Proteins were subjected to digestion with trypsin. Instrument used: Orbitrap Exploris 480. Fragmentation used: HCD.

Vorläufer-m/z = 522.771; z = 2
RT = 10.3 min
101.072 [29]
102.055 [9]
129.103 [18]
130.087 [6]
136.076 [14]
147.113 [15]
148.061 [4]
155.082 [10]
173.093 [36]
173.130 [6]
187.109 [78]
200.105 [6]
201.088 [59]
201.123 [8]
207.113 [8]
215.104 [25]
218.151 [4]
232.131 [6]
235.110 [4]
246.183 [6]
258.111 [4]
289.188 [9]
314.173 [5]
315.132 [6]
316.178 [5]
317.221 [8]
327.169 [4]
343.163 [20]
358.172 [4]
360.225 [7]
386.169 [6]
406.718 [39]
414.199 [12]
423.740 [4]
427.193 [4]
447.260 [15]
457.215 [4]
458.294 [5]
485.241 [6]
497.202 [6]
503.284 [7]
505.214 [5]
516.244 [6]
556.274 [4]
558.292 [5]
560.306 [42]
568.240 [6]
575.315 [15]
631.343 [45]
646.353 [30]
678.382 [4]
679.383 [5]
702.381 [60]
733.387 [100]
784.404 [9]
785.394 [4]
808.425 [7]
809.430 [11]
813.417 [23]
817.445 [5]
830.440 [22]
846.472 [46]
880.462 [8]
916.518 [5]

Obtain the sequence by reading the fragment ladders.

With a charge of 2+, the precursor at m/z 522.771 amounts to 1043.527 Da as a neutral molecule.

The y series goes from the C-terminus, and its starting value is water plus a proton (19.018):
y1 147.113: +128.095 = K
y2 246.183: +99.070 = V
y3 317.221: +71.038 = A
y 503.284: +186.063 = possibly W, or A + D, or E + G (order not shown)
y 560.306: +57.022 = G
y 631.343: +71.037 = A
y 702.381: +71.038 = A
y 830.440: +128.059 = Q
From the last y ion up to MH+: 214.09 = possibly D + V (order not shown)

b series | from N-terminus | start H+ (1.007):
b2 215.104: +214.097 = possibly D + V (order not shown)
b3 343.163: +128.059 = Q
b4 414.199: +71.036 = A
b5 485.241: +71.042 = A

These steps get as far as <214.097>QAAG<186.063>AVK, leaving the gaps open.

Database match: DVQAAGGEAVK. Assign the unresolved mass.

DV weighs 214.095, for the gap of 214.097.
GE weighs 186.064, for the gap of 186.063.
The peptide's calculated mass is 1043.525 Da.

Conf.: 99%
Interpreted peaks: 187.109 -> a(2), 702.381 -> y(8), 201.088 -> int. EA, 631.343 -> y(7), 560.306 -> y(6), 406.718 -> y(9)-H2O++, 173.093 -> int. EA-CO, 101.072 -> Imm-Q, 215.104 -> b(2), 813.417 -> y(9)-NH3, 830.440 -> y(9), 343.163 -> b(3), 129.103 -> y(1)-H2O, 147.113 -> y(1), 414.199 -> b(4), 102.055 -> Imm-E, 317.221 -> y(3), 503.284 -> y(5), 200.105 -> int. QA, 315.132 -> int. AGGE, 485.241 -> b(5), 130.087 -> y(1)-NH3, 246.183 -> y(2), 316.178 -> y(7)++, 258.111 -> int. GEA